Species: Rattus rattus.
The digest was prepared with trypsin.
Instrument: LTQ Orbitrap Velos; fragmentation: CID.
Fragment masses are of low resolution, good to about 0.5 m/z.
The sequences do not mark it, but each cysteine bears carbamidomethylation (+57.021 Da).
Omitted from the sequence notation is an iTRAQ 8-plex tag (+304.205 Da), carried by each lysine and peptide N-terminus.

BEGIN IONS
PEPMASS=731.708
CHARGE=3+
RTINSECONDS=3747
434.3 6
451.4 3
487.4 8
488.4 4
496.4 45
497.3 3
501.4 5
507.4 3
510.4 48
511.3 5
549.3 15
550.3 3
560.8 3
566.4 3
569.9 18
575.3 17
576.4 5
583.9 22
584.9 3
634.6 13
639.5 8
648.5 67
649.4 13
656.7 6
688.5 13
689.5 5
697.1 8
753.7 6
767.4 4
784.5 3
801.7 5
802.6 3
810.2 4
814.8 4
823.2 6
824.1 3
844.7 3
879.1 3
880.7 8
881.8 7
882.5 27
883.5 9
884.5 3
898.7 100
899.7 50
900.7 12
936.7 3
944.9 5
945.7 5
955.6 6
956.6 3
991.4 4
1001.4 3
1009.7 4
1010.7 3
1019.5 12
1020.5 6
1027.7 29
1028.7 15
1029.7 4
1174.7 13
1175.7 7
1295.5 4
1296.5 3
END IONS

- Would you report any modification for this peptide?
  Yes, specifically dioxidation on W3.

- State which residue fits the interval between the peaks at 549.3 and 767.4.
  The gap equals 218.1 and corresponds to tryptophan (W) with dioxidation, which has a residue mass of 218.1.

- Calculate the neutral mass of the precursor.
  2192.102 Da, found by subtracting 1.00728 from the m/z and multiplying the difference by 3.

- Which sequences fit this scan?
  EDW(diox)DHFEPLLSSLLR
Assignment confidence: 90%

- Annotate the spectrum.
  b1 = 434.3, b5++ = 510.4, b2 = 549.3, b2 13C = 550.3, y5 = 575.3, y5 13C = 576.4, b6++ = 583.9, b7++ = 648.5, y6 = 688.5, y6 13C = 689.5, b8++ = 697.1, b3 = 767.4, y7 = 801.7, y7 13C = 802.6, b4 = 882.5, b4 13C = 883.5, y8 = 898.7, y8 13C = 899.7, b5 = 1019.5, b5 13C = 1020.5, y9 = 1027.7, y9 13C = 1028.7, y10 = 1174.7, y10 13C = 1175.7, b7 = 1295.5, b7 13C = 1296.5

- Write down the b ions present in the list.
  b1, b2, b3, b4, b5, b6, b7 and b8.